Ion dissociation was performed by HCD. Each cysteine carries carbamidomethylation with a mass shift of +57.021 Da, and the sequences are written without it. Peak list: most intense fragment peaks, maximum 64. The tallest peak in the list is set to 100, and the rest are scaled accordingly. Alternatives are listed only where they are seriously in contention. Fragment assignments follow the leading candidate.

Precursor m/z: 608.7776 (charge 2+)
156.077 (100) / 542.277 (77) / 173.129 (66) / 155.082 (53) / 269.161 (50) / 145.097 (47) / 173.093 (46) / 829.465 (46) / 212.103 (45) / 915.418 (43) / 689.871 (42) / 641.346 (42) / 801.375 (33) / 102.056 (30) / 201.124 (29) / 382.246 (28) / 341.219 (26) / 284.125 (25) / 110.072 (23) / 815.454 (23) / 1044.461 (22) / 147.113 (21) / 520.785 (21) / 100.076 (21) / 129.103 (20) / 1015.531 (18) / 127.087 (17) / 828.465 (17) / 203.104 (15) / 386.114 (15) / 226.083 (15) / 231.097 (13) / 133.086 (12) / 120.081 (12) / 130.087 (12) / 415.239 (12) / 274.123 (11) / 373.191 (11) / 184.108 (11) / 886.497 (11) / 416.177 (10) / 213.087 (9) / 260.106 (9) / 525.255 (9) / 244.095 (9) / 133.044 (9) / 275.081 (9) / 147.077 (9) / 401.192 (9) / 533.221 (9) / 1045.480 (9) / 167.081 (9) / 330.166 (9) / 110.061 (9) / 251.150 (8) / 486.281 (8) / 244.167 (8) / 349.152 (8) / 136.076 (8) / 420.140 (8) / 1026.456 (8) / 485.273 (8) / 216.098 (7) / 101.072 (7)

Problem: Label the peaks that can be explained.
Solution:
  102.06 imm. E
  110.07 imm. H
  133.04 imm. C(cam)
  145.10 a2
  155.08 b2-H2O
  156.08 y1
  173.09 b2
  203.10 internal TE-CO
  213.09 internal TE-H2O
  216.10 internal EN-CO
  226.08 internal EN-H2O
  231.10 internal TE
  244.10 internal EN
  251.15 y2-H2O
  260.11 internal CV
  269.16 y2
  274.12 internal CI
  275.08 internal NC
  284.13 b3-H2O
  373.19 internal VCI
  382.25 y3
  401.19 y6^2
  416.18 b4
  420.14 internal CVC
  533.22 internal CVCI
  542.28 y4
  641.35 y5
  801.38 y6
  915.42 y7
  1026.46 y8-H2O
  1044.46 y8

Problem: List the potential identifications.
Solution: ATENCVCILH, 99%

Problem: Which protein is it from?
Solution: Plakophilin-2 (PKP2, Q99959), residues 603 to 612.

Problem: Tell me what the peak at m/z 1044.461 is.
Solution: It is y8 at m/z 1044.461: the last 8 residues (ENCVCILH), charge 1+.

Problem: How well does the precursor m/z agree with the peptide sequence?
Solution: Calculated m/z 608.7761 implies an error of +2.5 ppm.

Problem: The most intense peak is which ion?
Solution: The ion observed at m/z 156.077 is y1. It represents the last residue (H), charge 1+.